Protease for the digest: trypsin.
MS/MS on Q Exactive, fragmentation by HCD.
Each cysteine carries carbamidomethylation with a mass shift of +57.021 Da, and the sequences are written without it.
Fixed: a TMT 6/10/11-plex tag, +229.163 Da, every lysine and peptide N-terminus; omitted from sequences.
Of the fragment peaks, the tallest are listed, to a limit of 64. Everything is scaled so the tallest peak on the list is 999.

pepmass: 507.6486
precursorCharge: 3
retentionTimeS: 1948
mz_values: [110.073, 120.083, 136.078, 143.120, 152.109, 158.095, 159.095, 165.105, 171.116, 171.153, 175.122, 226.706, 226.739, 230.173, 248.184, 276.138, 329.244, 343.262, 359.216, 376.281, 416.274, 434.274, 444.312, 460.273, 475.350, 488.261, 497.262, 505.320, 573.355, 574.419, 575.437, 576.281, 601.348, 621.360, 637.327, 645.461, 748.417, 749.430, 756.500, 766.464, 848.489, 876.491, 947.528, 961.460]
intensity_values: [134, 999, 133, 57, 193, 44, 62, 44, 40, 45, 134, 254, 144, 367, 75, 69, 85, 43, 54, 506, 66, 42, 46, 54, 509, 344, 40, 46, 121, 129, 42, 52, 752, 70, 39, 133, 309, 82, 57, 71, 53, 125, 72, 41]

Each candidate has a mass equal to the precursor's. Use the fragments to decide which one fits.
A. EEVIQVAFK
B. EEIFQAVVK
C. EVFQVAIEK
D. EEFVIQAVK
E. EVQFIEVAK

Result: B, EEIFQAVVK. Matched b and y ions: 3 for A, 10 for B, 3 for C, 4 for D and 2 for E.

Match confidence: confident, 99%
Fragment matches:
F immonium	120.08
b3	601.35
y2	475.35
y1	376.28
whole tag	230.17
b2	488.26
b4	748.42
y4	645.46
y3	574.42
b5	876.49
a3	573.36
b4+i	749.43
b6	947.53
FQ internal	276.14
AV-CO internal	143.12
y5-NH3	756.50
b1	359.22
a2	460.27
a5	848.49
AV internal	171.12